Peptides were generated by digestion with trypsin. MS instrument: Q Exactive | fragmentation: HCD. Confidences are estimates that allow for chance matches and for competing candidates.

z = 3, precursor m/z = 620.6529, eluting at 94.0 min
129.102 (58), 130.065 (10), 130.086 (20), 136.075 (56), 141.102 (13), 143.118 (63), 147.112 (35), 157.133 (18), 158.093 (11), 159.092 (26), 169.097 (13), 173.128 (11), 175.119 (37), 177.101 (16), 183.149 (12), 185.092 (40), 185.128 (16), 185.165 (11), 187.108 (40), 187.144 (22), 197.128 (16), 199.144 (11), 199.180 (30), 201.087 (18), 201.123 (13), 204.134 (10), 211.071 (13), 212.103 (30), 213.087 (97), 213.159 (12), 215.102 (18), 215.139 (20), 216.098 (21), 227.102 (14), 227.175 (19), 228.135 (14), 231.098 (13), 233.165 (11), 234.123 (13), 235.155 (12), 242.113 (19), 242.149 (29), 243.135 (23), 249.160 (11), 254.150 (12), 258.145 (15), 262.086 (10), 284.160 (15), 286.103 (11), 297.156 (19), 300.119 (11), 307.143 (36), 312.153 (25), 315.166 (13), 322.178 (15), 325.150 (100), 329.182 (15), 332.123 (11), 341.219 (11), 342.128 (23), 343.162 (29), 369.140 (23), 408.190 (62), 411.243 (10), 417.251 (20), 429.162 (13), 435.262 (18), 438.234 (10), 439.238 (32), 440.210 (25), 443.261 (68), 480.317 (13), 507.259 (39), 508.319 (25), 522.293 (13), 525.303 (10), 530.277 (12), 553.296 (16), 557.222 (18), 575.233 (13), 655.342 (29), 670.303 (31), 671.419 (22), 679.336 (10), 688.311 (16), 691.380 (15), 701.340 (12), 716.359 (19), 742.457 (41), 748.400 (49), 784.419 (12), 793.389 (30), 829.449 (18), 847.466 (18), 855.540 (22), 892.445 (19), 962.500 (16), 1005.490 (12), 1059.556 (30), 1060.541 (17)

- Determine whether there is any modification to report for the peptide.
  Yes, carbamidomethylation on C16.

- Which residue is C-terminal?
  Lysine, i.e. K.

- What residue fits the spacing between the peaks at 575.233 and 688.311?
  That is a gap of 113.078, so it matches leucine or isoleucine (L/I) (residue mass 113.084).

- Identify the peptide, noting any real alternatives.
  ETESQLLPDVGAIVTC(cam)K
Conf.: almost certain, 99%

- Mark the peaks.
  y1 = 147.112; y2 = 307.143; y3 = 408.190; y4 = 507.259; y6 = 691.380; y7 = 748.400; y8 = 847.466; y9 = 962.500; y10 = 1059.556; y10++ = 530.277; b2 = 231.098; b5 = 575.233; b6 = 688.311; y1-H2O = 129.102; y1-NH3 = 130.086; y8-H2O = 829.449; b2-H2O = 213.087; b3-H2O = 342.128; b4-H2O = 429.162; b5-H2O = 557.222; b6-H2O = 670.303; int. VGA = 228.135; int. GAI = 242.149; int. PDV = 312.153; int. SQL = 329.182; int. VGAI = 341.219; int. DVGA = 343.162; int. PDVGA = 440.210; int. PDVGAI = 553.296

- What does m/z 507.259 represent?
  m/z 507.259 is labelled y4, which refers to the last 4 residues (VTCK), charge 1+.

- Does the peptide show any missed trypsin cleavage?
  Missed cleavages: none.

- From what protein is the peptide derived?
  Exosome complex component CSL4 (EXOSC1, Q9Y3B2), residues 58 to 74.